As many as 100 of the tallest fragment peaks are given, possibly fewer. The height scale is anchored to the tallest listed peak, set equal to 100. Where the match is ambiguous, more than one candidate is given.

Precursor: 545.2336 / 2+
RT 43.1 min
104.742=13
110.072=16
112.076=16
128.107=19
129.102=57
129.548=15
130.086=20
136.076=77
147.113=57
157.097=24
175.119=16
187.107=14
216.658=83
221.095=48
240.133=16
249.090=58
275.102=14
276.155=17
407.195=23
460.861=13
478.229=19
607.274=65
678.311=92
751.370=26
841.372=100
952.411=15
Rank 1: M[+15.9949]TYAEAMEK
ID confidence: very high
Modifications: oxidation on M1 | Formula: C45H72N10O17S2 | Monoisotopic mass: 1088.4518 Da | Mass error: +0.7 ppm | Bonds covered: 7 of 8 | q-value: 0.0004
Fragment matches: y1 = 147.113, y2 = 276.155, y3 = 407.195, y4 = 478.229, y5 = 607.274, y6 = 678.311, y7 = 841.372, b2 = 249.090, y1-H2O = 129.102, y1-NH3 = 130.086, a2 = 221.095, Imm-Y = 136.076

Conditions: The specimen is from Nautilia sp. PV-1. The study examines how hydrostatic pressure affects protein expression in a piezophilic, thermophilic, chemolithoautotrophic deep-sea vent bacterium. Cells were grown in a high-pressure continuous culture at high pressure (20 MPa) and low pressure, and in low-pressure batch culture, and compared by label-free spectral-counting proteomics with two biological and two technical replicates. Recorded for this sample: strain: PV-1; material: cells; genome: NZ_CP026530. Proteolysis: trypsin. The mass spectrometer was Q Exactive HF.